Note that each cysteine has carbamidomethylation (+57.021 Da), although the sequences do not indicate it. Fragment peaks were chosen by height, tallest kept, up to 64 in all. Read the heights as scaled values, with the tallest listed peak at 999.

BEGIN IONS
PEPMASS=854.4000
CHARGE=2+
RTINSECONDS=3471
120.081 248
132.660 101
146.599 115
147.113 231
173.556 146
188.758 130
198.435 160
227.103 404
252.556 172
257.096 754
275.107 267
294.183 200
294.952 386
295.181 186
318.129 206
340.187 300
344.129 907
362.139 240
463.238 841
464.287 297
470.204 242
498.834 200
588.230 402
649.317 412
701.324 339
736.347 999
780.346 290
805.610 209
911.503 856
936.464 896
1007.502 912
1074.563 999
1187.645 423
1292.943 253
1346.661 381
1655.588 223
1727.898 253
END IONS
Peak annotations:
147.11 y1 +K
463.24 y4 +GQM
649.32 y5 +W
736.35 y6 +S
936.46 y8 +SL
1007.50 y9 +A
1346.66 y12 +PEI
275.11 b2 +[+42.0106]-MT
362.14 b3 +S
588.23 b5 +PE
701.32 b6 +I
257.10 b2-H2O
344.13 b3-H2O
227.10 internal-PE
340.19 internal-PEI
Peptide call: [+42.0106]-MTSPEIASLSWGQMK - 0.90
Molecular formula: C74H118N18O24S2
Precursor error: -9.0 ppm
Share of listed intensity explained: 57%
Source protein: Mth938 domain-containing protein (AAMDC, Q9H7C9)
Taxon: Homo sapiens

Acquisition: The origin of the sample is Homo sapiens. Cleavage enzyme: trypsin. Fragmentation was done with HCD.